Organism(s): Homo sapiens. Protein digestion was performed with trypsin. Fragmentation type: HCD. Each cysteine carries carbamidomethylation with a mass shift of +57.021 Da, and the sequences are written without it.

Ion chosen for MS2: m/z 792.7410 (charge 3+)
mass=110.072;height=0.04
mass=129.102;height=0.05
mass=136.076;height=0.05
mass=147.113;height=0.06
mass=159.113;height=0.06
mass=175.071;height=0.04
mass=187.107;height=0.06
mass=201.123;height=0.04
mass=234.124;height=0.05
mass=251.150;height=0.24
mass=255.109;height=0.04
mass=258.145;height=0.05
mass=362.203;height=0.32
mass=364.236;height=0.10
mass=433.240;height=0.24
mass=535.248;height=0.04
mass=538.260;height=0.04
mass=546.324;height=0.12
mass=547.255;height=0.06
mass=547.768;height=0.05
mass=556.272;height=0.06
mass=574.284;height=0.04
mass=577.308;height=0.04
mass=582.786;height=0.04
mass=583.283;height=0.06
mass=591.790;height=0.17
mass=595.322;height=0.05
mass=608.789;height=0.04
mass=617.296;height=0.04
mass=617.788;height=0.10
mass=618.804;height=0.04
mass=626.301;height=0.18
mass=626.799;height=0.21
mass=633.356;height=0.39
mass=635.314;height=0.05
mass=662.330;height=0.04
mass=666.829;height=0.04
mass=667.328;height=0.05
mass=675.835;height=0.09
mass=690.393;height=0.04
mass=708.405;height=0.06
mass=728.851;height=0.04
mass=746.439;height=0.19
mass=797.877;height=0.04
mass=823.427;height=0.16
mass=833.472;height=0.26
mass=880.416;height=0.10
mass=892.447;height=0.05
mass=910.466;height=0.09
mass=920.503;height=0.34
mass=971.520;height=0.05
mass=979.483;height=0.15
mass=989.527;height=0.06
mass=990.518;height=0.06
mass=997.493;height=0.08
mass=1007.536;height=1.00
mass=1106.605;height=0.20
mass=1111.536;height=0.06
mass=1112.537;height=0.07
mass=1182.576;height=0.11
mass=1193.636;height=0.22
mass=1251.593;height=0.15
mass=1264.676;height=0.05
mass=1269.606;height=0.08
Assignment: LHLGSSLDSSNASVSSSLSLASQK with an M+1 precursor
Conf.: 0.90
Chemical formula: C98H167N29O39
Calculated monoisotopic mass: 2374.1976 Da
Protein's organism: Homo sapiens
Measured neutral mass: 2375.201 Da (M+1 peak)
Fragment assignments: 110.072 immonium H, 129.102 y1-H2O, 147.113 y1, 159.113 internal SV-CO, 175.071 internal SS, 187.107 internal SV, 201.123 internal SL, 251.150 b2, 258.145 y2-NH3, 362.203 y3, 364.236 b3, 433.240 y4, 546.324 y5, 556.272 b11++, 577.308 b6-H2O, 582.786 b12-H2O++, 583.283 b12-NH3++, 591.790 b12++, 595.322 b6, 626.301 b13-H2O++, 626.799 b13-NH3++, 633.356 y6, 675.835 b14-H2O++, 690.393 b7-H2O, 708.405 b7, 746.439 y7, 823.427 b8, 833.472 y8, 892.447 b9-H2O, 910.466 b9, 920.503 y9, 979.483 b10-H2O, 989.527 y10-H2O, 990.518 y10-NH3, 997.493 b10, 1007.536 y10, 1106.605 y11, 1111.536 b11, 1112.537 b11 13C, 1182.576 b12, 1193.636 y12, 1251.593 b13-H2O, 1264.676 y13, 1269.606 b13